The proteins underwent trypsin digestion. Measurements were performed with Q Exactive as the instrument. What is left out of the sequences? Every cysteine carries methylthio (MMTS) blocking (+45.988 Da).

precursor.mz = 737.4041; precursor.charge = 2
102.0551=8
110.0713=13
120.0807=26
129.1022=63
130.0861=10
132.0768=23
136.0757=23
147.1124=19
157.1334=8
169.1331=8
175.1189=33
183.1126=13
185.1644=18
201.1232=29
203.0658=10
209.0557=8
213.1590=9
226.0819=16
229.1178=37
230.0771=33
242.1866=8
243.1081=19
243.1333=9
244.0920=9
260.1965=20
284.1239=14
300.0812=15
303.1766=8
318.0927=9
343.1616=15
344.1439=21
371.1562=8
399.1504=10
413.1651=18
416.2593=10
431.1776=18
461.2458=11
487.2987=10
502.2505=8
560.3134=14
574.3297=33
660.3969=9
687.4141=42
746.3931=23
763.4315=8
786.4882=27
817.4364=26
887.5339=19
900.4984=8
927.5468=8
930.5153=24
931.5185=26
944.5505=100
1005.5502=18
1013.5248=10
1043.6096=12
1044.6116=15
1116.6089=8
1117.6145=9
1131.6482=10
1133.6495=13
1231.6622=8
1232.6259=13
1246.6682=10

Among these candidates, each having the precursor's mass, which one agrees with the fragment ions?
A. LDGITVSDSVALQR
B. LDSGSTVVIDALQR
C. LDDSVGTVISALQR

The peptide is LDDSVGTVISALQR (C).

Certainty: 0.90
Ions assigned:
175.1189 → y1
201.1232 → a2
229.1178 → b2
300.0812 → DDS-H2O internal
303.1766 → y2
318.0927 → DDS internal
344.1439 → b3
413.1651 → b4-H2O
416.2593 → y3
431.1776 → b4
487.2987 → y4
574.3297 → y5
687.4141 → y6
786.4882 → y7
887.5339 → y8
944.5505 → y9
1043.6096 → y10
1044.6116 → y10 isotope
Probable second peptide in the scan: NQDSVLAWVTNAR/2 at m/z 737.38, with b2 243.1081, y4 461.2458, y5 560.3134, y6 746.3931, y8 930.5153, y10 1116.6089